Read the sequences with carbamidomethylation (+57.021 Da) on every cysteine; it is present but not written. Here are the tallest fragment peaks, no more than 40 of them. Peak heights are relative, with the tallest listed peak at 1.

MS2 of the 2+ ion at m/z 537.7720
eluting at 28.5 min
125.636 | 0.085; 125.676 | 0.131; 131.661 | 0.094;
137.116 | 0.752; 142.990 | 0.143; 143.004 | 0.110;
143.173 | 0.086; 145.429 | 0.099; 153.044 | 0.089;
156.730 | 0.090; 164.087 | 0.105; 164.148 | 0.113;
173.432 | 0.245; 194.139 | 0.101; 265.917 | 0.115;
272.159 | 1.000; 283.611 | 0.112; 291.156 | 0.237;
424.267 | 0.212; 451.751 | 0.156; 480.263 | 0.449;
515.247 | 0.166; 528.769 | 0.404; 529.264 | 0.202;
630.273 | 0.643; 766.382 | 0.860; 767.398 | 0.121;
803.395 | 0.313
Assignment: DGK(+8.01)K(+8.01)DQDSR(+10.01) - very high
PTMs: a heavy SILAC label on K3, a heavy SILAC label on K4 and a heavy SILAC label on R9
Mass error: -1.6 ppm
Source protein: Eukaryotic translation initiation factor 4B (EIF4B, P23588)
Location: 563-571
Species: Homo sapiens
Observed mass: 1073.529 Da
Peak labels: 272.159 = y2, 766.382 = y6, 630.273 = y5, 480.263 = y8²⁺, 528.769 = p-H2O²⁺, 803.395 = b7, 291.156 = b3-H2O, 529.264 = p-NH3²⁺, 515.247 = y4, 451.751 = y7²⁺, 194.139 = int GK(+8.01)

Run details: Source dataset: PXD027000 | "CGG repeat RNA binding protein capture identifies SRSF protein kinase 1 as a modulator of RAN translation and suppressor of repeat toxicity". Species sampled: Homo sapiens. The sample: strain: HEK293T; material: cells; extract: FLAG pull-down of PP7-tagged RNA. The peptides come from proteins digested with trypsin. Setup: Orbitrap Fusion, HCD.